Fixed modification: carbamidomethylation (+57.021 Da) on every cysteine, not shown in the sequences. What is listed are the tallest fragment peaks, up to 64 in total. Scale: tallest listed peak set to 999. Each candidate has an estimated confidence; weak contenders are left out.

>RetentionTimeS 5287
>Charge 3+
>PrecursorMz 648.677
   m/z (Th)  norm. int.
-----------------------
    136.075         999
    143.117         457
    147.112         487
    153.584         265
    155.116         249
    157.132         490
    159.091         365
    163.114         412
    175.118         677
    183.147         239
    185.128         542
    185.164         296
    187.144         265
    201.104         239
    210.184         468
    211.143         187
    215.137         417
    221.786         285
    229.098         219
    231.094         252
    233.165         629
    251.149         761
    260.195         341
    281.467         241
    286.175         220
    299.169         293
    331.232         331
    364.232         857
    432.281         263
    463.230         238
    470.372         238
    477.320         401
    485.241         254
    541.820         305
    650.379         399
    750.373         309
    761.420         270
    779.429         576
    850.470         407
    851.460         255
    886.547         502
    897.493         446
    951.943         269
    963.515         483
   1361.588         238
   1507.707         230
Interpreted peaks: 364.232 b3 | 251.149 b2 | 779.429 y7 | 147.112 y1 | 963.515 b9 | 850.470 y8 | 477.320 b4 | 650.379 y6 | 260.195 y2 | 331.232 y3 | 761.420 y7-H2O | 432.281 y4 | 286.175 int. TAL
Proposed sequence: IHLLLGDSNMAEFATALK
Certainty: secure, 99%
Modifications: none; Chemical formula: C87H142N22O26S; Explained intensity: 33%; Bonds covered: 11 of 17; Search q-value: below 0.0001; Organism: Nitrospira moscoviensis; Measured neutral mass: 1943.009 Da; Order not fixed by the main ion series: I1-H2, L5-N9, F13-A14

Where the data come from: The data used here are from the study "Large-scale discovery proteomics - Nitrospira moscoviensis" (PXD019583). The sample is from Nitrospira moscoviensis. Experimental condition: run type: fraction series; strain: M-1; genome: NZ_CP011801.1; material: cells; medium: NOB mineral salts medium with nitrite; setting: membrane bioreactor, steady state; extract: soluble protein fraction, high pH reversed-phase fractionated; fraction: high pH fraction 8. Protease: trypsin. Instrument used: Q Exactive.